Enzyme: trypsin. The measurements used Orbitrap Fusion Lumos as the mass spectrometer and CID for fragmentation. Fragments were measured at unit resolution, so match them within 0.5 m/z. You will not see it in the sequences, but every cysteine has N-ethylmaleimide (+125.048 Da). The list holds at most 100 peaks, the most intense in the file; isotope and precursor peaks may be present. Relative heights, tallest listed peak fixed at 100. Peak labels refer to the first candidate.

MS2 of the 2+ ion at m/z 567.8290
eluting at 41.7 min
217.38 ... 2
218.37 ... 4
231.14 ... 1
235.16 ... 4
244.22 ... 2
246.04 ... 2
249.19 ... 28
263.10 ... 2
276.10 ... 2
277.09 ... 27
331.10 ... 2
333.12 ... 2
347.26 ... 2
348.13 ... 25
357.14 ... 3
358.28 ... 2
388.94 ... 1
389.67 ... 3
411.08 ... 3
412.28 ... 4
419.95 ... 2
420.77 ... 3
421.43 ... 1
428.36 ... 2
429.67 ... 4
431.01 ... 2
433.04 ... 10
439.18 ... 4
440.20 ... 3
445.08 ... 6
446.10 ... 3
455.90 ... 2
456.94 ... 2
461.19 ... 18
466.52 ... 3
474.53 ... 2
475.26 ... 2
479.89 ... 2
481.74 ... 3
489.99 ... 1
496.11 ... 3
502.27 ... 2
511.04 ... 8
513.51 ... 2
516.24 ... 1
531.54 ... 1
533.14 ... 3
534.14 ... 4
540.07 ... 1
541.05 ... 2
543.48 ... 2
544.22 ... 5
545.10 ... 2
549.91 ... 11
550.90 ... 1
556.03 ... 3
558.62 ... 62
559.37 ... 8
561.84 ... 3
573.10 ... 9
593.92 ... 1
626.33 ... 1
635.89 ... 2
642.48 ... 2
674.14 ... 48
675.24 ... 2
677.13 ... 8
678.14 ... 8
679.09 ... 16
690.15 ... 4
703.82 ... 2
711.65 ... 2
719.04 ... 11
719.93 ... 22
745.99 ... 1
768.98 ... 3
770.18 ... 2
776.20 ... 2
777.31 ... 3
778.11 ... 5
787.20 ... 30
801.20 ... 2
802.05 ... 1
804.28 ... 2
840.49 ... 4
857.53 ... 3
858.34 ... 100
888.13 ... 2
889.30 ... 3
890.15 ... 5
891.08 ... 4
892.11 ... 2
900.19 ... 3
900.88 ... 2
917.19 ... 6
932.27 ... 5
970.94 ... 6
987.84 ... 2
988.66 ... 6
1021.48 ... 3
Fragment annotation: 445.08 -> y4, 573.10 -> y5 +Q, 674.14 -> y6 +T, 858.34 -> y8 +AL, 1021.48 -> y9 +Y, 511.04 -> y9^2, 277.09 -> b2 +LY, 348.13 -> b3 +A, 461.19 -> b4 +L, 690.15 -> b6 +TQ, 544.22 -> b5-H2O, 249.19 -> a2, 433.04 -> a4, 787.20 -> y7 or b7-NH3, 558.62 -> p-H2O^2, 545.10 -> b5-H2O 13C, 675.24 -> y6 13C
Rank 1: LYALTQNLAK (confident, 99%)
Chemical formula: C52H87N13O15
Calculated monoisotopic mass: 1133.6445 Da
Mass error: -0.9 ppm
Intensity explained: 58%
Bond coverage: 6 of 9
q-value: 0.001